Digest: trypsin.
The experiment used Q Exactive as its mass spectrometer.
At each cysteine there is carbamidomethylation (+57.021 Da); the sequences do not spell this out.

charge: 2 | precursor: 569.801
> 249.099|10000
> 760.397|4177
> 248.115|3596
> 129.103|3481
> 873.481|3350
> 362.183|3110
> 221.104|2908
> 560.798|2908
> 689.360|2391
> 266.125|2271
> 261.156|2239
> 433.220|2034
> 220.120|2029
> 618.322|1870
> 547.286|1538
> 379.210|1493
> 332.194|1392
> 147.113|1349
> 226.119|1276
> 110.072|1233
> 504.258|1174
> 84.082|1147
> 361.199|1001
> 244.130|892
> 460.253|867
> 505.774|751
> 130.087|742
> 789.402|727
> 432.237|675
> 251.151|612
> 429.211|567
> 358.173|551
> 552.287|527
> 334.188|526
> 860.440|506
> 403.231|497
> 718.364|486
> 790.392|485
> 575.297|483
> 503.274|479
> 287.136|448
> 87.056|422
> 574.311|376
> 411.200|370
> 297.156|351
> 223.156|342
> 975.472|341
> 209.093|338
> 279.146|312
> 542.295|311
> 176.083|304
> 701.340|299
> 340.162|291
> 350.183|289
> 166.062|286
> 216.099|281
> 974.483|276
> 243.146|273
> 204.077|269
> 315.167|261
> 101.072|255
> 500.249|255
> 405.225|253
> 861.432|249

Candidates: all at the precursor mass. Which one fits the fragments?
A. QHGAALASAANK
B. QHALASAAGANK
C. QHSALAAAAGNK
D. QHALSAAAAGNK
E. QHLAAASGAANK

QHLAAASGAANK, candidate E. A count of matched b and y ions gives 7 for A, 9 for B, 6 for C, 7 for D and 13 for E.

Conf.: 99%
Assignments:
84.08: immonium K-NH3
87.06: immonium N
101.07: a1
110.07: immonium H
129.10: y1-H2O
130.09: y1-NH3
147.11: y1
216.10: int ASG
223.16: int HL-CO
243.15: y2-H2O
244.13: y2-NH3
248.12: b2-H2O
249.10: b2-NH3
251.15: int HL
261.16: y2
266.13: b2
287.14: int AASG
315.17: y3-NH3
332.19: y3
361.20: b3-H2O
362.18: b3-NH3
379.21: b3
403.23: y4
432.24: b4-H2O
433.22: b4-NH3
460.25: y5
503.27: b5-H2O
504.26: b5-NH3
505.77: y11++
547.29: y6
560.80: precursor-H2O++
574.31: b6-H2O
575.30: b6-NH3
618.32: y7
689.36: y8
718.36: b8-H2O
760.40: y9
789.40: b9-H2O
790.39: b9-NH3
860.44: b10-H2O
861.43: b10-NH3
873.48: y10
974.48: b11-H2O
975.47: b11-NH3